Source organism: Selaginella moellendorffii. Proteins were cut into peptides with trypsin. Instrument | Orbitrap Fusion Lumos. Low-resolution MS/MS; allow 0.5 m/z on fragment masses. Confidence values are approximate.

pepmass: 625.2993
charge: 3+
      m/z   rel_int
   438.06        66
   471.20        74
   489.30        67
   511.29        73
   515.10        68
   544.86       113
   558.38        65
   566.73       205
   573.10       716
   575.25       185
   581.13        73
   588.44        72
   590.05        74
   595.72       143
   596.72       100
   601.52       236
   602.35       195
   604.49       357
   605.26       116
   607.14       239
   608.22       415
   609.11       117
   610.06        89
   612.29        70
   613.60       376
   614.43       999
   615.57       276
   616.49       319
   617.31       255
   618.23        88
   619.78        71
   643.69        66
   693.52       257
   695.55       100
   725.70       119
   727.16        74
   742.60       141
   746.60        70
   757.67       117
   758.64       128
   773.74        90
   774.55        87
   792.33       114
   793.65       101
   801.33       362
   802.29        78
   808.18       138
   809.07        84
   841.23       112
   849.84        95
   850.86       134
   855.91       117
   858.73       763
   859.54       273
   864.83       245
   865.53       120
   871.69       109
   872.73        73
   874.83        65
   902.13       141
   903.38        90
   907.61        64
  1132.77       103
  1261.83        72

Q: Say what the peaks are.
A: b5-H2O at 471.20; b5 at 489.30; b10++ at 566.73; y14+++ at 573.10; y5 at 614.43; y5 M+1 at 615.57; y11++ at 693.52; y6 at 742.60; y12++ at 757.67; y13++ at 801.33; b14++ at 808.18; y14++ at 858.73; b15++ at 864.83; y7 at 871.69; y7 M+1 at 872.73; y15++ at 902.13

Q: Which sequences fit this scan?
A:
1. ASDSQEKQEEQPQEIK | 99%

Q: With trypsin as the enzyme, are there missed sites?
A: Missed cleavages: 1; C-terminal to K7.

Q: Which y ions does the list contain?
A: y5, y6, y7, y11, y12, y13, y14 and y15.

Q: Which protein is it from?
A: Peptidase M50 domain-containing protein (SELMODRAFT_115309, D8SET1), residues 69 to 84.

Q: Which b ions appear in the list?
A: b5, b10, b14 and b15.